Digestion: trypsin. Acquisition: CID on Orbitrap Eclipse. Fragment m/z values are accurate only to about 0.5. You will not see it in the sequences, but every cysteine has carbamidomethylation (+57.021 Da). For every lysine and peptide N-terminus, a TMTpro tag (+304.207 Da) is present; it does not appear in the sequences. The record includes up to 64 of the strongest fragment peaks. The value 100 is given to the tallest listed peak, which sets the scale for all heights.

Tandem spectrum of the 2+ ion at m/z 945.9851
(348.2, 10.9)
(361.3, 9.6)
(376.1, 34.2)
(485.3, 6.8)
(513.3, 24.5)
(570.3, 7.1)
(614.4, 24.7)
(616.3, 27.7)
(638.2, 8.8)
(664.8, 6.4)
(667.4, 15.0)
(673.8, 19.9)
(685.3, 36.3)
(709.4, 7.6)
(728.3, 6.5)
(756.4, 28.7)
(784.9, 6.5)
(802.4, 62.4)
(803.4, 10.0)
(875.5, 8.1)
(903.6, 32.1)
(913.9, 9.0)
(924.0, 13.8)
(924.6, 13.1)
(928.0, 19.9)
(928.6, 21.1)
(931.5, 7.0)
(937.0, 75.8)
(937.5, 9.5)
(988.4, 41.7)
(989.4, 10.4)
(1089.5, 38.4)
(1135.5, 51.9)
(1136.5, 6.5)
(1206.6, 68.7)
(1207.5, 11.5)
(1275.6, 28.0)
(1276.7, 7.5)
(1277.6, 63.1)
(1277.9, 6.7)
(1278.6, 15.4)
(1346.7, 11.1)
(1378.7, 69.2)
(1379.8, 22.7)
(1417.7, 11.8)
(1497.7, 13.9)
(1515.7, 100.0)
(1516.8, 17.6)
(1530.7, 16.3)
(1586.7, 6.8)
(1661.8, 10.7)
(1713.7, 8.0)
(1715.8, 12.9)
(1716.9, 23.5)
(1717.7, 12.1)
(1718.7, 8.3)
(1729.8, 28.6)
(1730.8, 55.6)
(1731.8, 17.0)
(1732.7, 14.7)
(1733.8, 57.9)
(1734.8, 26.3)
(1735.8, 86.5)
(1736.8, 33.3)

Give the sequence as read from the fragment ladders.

Since the precursor at m/z 945.9851 has charge 2+, its neutral mass is 1889.956 Da.

From the C-terminus, the y series, with water plus one proton (19.018) as its origin:
y? 361.3: +342.3 = a gap that could be R + W
y? 616.3: +255.0 = a gap that could be R + V
y? 802.4: +186.1 = a gap that could be W, or A + D, or E + G, or S + V
y? 931.5: +129.1 = E
y? 988.4: +56.9 = G
y? 1135.5: +147.1 = F
y? 1206.6: +71.1 = A
y? 1277.6: +71.0 = A
y? 1378.7: +101.1 = T
y? 1515.7: +137.0 = H
Beyond the last y ion, up to the whole peptide (MH+): 375.3 = A with the terminal +304.21

b ions read from the N-terminal end; the starting point is a proton (1.007):
b1 376.1: +375.1 = A with the terminal +304.21
b2 513.3: +137.2 = H
b3 614.4: +101.1 = T
b4 685.3: +70.9 = A
b5 756.4: +71.1 = A
b6 903.6: +147.2 = F
b? 1089.5: +185.9 = a gap that could be W, or A + D, or E + G, or S + V
b? 1275.6: +186.1 = a gap that could be W, or A + D, or E + G, or S + V
b? 1346.7: +71.1 = A
b? 1417.7: +71.0 = A
b? 1530.7: +113.0 = L/I
b? 1716.9: +186.2 = a gap that could be W, or A + D, or E + G, or S + V
From the last b ion to the whole peptide (MH+ - H2O): 156.1 = R

These steps get as far as AHTAAFGE<gap 186.1>AAL<gap 186.2>R, leaving the gaps open. Leu and Ile weigh the same, so both are written L.

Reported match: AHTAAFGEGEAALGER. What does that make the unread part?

The gap of 186.1 is GE, calculated 186.064.
The gap of 186.2 is GE, calculated 186.064.
The peptide's calculated mass is 1889.956 Da.

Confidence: confident, 99%
Peak labels: 361.3: y(3) | 616.3: y(6) | 802.4: y(8) | 931.5: y(9) | 988.4: y(10) | 1135.5: y(11) | 1206.6: y(12) | 1277.6: y(13) | 1378.7: y(14) | 1515.7: y(15) | 376.1: b(1) | 513.3: b(2) | 614.4: b(3) | 685.3: b(4) | 756.4: b(5) | 903.6: b(6) | 1089.5: b(8) | 1275.6: b(10) | 1346.7: b(11) | 673.8: b(11)++ | 1417.7: b(12) | 709.4: b(12)++ | 1530.7: b(13) | 1716.9: b(15) | 1497.7: y(15)-H2O | 667.4: b(4)-H2O | 664.8: b(11)-H2O++ | 348.2: a(1) | 485.3: a(2) | 875.5: a(6) | 937.0: precursor-H2O++ | 803.4: y(8) isotope | 989.4: y(10) isotope | 1136.5: y(11) isotope | 1207.5: y(12) isotope | 1276.7: b(10) isotope | 1379.8: y(14) isotope | 1516.8: y(15) isotope | 1717.7: b(15) isotope